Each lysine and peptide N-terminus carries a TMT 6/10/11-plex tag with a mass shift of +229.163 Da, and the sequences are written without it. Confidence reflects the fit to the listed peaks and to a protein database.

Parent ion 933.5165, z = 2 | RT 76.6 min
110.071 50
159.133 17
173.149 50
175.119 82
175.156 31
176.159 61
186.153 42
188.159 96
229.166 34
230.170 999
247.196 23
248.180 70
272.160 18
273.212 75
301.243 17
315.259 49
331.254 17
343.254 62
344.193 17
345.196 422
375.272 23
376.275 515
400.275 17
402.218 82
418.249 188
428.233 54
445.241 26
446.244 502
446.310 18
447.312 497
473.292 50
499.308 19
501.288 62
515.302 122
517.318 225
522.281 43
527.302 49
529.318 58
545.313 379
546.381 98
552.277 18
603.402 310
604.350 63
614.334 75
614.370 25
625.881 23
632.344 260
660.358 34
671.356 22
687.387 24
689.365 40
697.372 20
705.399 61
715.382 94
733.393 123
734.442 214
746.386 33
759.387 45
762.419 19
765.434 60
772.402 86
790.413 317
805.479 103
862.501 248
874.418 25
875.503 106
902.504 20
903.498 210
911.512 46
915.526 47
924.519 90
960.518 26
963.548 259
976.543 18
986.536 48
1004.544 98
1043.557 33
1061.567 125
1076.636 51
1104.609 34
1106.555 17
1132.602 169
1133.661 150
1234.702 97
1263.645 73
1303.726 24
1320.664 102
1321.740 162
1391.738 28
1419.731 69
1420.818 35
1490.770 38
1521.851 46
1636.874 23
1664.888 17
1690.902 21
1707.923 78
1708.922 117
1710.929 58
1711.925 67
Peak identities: 376.275 is y1, 447.312 is y2, 546.381 is y3, 603.402 is y4, 734.442 is y5, 805.479 is y6, 862.501 is y7, 963.548 is y8, 1076.636 is y9, 1133.661 is y10, 1234.702 is y11, 1321.740 is y12, 1521.851 is y14, 345.196 is b1, 446.244 is b2, 545.313 is b3, 632.344 is b4, 733.393 is b5, 790.413 is b6, 903.498 is b7, 1004.544 is b8, 1061.567 is b9, 1132.602 is b10, 1263.645 is b11, 1320.664 is b12, 1419.731 is b13, 1490.770 is b14, 1303.726 is y12-H2O, 428.233 is b2-H2O, 527.302 is b3-H2O, 614.334 is b4-H2O, 715.382 is b5-H2O, 772.402 is b6-H2O, 986.536 is b8-H2O, 1043.557 is b9-H2O, 418.249 is a2, 517.318 is a3, 604.350 is a4, 705.399 is a5, 762.419 is a6, 875.503 is a7, 1104.609 is a10, 1391.738 is a13, 924.519 is p-H2O²⁺, 272.160 is int(TGL), 230.170 is whole tag
Proposed sequence: DTVSTGLTGAMGVAK (very high)
Precursor error: -8.0 ppm
Matched intensity: 78%
Bond coverage: 14 of 14
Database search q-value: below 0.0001
Organism: Equus caballus
Observed mass: 1865.018 Da

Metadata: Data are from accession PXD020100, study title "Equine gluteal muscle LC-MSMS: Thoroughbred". The sample was prepared from Equus caballus. Recorded for this sample: strain: Thoroughbred; material: gluteus medius muscle; mixed groups: 5 RER-susceptible and 5 control horses in one TMT11 multiplex. The peptides come from proteins digested with trypsin. The instrument was Q Exactive HF.